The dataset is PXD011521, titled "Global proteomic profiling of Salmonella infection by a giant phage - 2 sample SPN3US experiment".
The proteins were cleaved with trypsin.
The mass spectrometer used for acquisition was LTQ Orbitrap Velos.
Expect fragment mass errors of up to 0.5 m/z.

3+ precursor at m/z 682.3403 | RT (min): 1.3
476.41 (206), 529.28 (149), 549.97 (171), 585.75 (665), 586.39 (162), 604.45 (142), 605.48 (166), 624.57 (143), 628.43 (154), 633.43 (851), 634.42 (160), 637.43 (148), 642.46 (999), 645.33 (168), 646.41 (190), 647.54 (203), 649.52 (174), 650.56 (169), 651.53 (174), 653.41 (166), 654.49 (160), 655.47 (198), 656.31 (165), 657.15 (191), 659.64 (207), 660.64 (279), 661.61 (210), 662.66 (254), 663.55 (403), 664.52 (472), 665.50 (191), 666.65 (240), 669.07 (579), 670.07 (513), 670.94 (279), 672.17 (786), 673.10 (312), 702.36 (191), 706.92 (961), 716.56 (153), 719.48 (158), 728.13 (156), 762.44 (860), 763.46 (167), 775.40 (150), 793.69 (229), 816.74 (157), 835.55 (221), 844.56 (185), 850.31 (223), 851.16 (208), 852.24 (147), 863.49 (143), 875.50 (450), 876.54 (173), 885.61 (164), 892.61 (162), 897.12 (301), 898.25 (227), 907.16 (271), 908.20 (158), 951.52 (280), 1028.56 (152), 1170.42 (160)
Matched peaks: y5+ 633.43 | y6+ 762.44 | y7+ 875.50 | y11++ 672.17 | b6+ 702.36 | b9++ 529.28 | b10+ 1170.42 | b10++ 585.75 | b11++ 642.46 | b12++ 706.92 | b15++ 885.61 | y5+ iso1 634.42 | y6+ iso1 763.46 | y7+ iso1 876.54
Proposed sequence: ERESAEPEELIEPFLTR, probability 90%
Calculated mass: 2044.0113 Da
Precursor error: -6.0 ppm
Intensity explained: 38%
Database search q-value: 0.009
Order not shown by the fragments: E1-E6, P7-E9, P13-L15, T16-R17